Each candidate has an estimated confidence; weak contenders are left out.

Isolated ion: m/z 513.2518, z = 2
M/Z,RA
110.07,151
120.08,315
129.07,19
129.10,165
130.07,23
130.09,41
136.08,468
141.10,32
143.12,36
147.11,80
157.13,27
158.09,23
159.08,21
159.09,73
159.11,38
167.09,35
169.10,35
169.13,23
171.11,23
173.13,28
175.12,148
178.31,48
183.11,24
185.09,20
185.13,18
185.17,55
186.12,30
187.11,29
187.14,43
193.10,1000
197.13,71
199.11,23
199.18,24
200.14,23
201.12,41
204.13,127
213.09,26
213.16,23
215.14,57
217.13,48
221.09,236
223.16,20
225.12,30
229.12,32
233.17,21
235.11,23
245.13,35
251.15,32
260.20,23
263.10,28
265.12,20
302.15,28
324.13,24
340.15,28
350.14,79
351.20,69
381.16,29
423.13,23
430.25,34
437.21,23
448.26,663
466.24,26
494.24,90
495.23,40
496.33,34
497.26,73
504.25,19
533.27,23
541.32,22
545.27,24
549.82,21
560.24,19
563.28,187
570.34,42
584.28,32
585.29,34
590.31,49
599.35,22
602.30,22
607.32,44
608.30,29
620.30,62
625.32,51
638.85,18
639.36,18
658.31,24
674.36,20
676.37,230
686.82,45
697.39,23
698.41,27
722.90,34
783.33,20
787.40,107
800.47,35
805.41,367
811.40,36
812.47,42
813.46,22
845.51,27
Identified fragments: 147.11: y1 +K | 204.13: y2 +G | 351.20: y3 +F | 448.26: y4 +P | 563.28: y5 +D | 676.37: y6 +I | 805.41: y7 +E | 221.09: b2 +GY | 350.14: b3 +E | 129.10: y1-H2O | 130.09: y1-NH3 | 186.12: y2-H2O | 187.11: y2-NH3 | 545.27: y5-H2O | 787.40: y7-H2O | 560.24: b5-H2O | 193.10: a2 | 504.25: p-H2O²⁺ | 185.09: int. DP-CO | 201.12: int. ID-CO | 213.09: int. DP | 217.13: int. PF-CO | 229.12: int. ID | 245.13: int. PF | 302.15: int. PFG | 120.08: immonium F | 136.08: immonium Y
Likeliest peptide: GYEIDPFGK, confident, 99%
PTMs: none
Monoisotopic mass: 1024.4866 Da
Share of listed intensity explained: 63%
Residues the ladder does not order: G1-Y2

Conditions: enzyme=trypsin. Acquired on Orbitrap Fusion Lumos with HCD.